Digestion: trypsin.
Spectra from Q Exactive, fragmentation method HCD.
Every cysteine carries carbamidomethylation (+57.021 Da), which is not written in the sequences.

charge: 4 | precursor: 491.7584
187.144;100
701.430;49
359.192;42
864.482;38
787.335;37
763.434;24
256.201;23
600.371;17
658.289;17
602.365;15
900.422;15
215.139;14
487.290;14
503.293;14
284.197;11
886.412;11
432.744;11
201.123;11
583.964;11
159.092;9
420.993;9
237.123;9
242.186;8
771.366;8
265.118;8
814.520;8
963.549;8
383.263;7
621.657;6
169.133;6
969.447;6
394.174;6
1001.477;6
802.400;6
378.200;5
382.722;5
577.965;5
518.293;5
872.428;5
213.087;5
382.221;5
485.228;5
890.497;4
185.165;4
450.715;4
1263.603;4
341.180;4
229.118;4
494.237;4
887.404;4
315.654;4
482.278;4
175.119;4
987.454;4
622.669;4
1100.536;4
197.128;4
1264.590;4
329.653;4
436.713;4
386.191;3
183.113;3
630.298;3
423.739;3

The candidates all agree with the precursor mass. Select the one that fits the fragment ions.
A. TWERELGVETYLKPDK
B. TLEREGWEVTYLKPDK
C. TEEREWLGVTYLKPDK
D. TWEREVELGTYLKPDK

TLEREGWEVTYLKPDK (B). Count of matched b and y ions: 11 for A, 16 for B, 12 for C and 9 for D.

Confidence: very strong
Matched peaks: immonium W (159.092) | internal VT-H2O (183.113) | a2 (187.144) | b2-H2O (197.128) | internal VT (201.123) | internal PD (213.087) | b2 (215.139) | internal EV (229.118) | internal TY-CO (237.123) | internal LK (242.186) | internal TY (265.118) | y3-H2O (341.180) | y3 (359.192) | internal TYL (378.200) | y6++ (382.221) | y7-H2O++ (423.739) | y7++ (432.744) | b7++ (436.713) | y8++ (482.278) | y4 (487.290) | y14+++ (583.964) | y5 (600.371) | y15+++ (621.657) | y6 (763.434) | y7 (864.482) | b7 (872.428) | y8 (963.549) | b8 (1001.477) | b9 (1100.536)